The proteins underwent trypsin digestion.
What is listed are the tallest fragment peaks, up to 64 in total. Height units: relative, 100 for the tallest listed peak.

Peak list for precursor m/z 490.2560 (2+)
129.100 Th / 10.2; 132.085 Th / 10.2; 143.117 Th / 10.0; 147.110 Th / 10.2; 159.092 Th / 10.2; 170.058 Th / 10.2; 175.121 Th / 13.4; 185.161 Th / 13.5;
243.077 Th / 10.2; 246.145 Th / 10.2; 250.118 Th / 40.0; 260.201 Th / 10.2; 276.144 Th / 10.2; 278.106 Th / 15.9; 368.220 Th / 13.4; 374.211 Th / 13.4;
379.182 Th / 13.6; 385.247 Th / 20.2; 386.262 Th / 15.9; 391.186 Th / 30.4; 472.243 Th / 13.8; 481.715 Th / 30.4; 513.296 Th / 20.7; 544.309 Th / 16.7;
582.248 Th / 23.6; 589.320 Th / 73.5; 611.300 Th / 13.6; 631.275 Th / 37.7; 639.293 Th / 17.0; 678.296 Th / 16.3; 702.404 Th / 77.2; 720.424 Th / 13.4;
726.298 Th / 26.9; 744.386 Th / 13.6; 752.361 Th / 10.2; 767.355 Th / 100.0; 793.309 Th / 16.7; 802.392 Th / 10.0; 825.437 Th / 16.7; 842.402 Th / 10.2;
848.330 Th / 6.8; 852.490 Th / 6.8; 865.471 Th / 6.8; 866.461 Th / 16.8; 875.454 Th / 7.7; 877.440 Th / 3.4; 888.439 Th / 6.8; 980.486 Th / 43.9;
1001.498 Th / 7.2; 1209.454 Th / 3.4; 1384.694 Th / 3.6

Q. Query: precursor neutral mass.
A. From (m/z − 1.00728) × 2 we get 978.497 Da.

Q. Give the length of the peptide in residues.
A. Residues: 8.

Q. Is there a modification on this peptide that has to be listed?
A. No.

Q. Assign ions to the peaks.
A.
- y1, 147.110
- y2, 276.144
- y6, 702.404
- y7, 865.471
- b2, 278.106
- b3, 391.186
- b5, 589.320
- y1-H2O, 129.100
- b4-H2O, 472.243
- a2, 250.118

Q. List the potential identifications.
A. NYIVVDEK [99%]

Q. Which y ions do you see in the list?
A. y1, y2, y6 and y7.

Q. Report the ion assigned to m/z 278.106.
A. The peak at m/z 278.106 is the ion b2, which here means the first 2 residues (NY), charge 1+.

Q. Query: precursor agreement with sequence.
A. The calculated value is m/z 490.2584, and the resulting error is -4.9 ppm.